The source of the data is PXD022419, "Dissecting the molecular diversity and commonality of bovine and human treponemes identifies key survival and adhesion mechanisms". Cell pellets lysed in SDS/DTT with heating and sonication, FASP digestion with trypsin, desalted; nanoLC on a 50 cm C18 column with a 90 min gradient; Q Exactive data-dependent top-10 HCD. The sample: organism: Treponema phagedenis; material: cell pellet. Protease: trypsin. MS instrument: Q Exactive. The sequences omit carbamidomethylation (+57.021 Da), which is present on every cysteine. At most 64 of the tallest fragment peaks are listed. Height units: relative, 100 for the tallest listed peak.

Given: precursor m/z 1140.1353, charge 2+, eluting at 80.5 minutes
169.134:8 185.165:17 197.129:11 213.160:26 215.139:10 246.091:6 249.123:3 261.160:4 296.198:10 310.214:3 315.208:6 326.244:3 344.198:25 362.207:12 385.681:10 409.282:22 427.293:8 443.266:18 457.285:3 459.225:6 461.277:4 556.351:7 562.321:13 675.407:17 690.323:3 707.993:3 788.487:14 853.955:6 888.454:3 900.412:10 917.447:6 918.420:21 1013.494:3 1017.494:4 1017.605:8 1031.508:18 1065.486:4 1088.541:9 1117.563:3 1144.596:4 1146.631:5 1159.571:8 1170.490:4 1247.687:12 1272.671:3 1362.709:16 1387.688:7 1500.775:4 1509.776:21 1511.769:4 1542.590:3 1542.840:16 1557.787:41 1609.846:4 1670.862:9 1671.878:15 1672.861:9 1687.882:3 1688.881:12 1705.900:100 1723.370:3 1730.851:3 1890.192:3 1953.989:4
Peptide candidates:
- LVITFPVFDTETQIINTSIK, 99%
Chemical formula: C106H171N23O32
Intensity explained: 57%
Cleavages seen: 12 of 19
Order taken from the database: L1-V2, P6-V7, T12-Q13, N16-K20
Fragment ions: int(PV-CO) = 169.134 | a2 = 185.165 | int(PV) = 197.129 | b2 = 213.160 | int(IT) = 215.139 | int(TF) = 249.123 | b3 = 326.244 | int(FPV) = 344.198 | int(ITF) = 362.207 | b4-H2O = 409.282 | b4 = 427.293 | int(PVFD) = 459.225 | int(VITF) = 461.277 | b5-H2O = 556.351 | y5 = 562.321 | y6 = 675.407 | y7 = 788.487 | y9 = 1017.605 | y10 = 1146.631 | y11 = 1247.687 | y12 = 1362.709 | y13 = 1509.776 | y15-H2O = 1687.882 | y15-NH3 = 1688.881 | y15 = 1705.900 | y17 = 1953.989